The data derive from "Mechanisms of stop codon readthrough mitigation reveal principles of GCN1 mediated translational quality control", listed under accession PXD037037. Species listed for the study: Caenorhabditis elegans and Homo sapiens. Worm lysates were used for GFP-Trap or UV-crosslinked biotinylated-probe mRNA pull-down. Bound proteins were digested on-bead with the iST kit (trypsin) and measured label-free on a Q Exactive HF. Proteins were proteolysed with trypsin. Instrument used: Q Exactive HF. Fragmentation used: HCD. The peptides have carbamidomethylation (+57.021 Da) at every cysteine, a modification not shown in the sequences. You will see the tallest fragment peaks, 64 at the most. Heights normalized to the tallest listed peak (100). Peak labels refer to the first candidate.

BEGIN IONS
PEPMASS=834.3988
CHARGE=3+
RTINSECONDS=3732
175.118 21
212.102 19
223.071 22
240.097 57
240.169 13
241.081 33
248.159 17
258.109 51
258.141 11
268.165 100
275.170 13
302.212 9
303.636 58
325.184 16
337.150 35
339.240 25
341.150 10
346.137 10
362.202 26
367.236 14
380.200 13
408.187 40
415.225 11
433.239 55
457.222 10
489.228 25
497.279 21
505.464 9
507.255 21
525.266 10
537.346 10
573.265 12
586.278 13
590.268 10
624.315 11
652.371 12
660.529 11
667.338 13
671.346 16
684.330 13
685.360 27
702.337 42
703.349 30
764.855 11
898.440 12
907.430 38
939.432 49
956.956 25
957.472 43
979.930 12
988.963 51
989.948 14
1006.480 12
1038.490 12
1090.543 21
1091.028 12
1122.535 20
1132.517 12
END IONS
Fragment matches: y2 275.17, y3 362.20, y4 433.24, y7 702.34, y11^2 624.32, y17^2 939.43, y18^2 988.96, y19^2 1038.49, y21^2 1122.54, b2 258.11, b5 525.27, y2-NH3 258.14, y4-H2O 415.23, y7-H2O 684.33, y17-CH4SO^2 907.43, y21-CH4SO^2 1090.54, b2-H2O 240.10, b2-NH3 241.08, b3-H2O 337.15, b4-H2O 408.19, b5-H2O 507.26, internal-PAV 268.17
Assignment: EQPAVVGLDSEEM[Oxidation]ERLPGDASQK
Est. probability: 0.90
Modifications: oxidation on M13 | Cleavages seen: 9 of 22 | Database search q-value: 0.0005 | Organism: Homo sapiens | Residues whose order the peaks leave open: E1-Q2, P3-A4, G7-E12, M13-L16, P17-D19, Q22-K23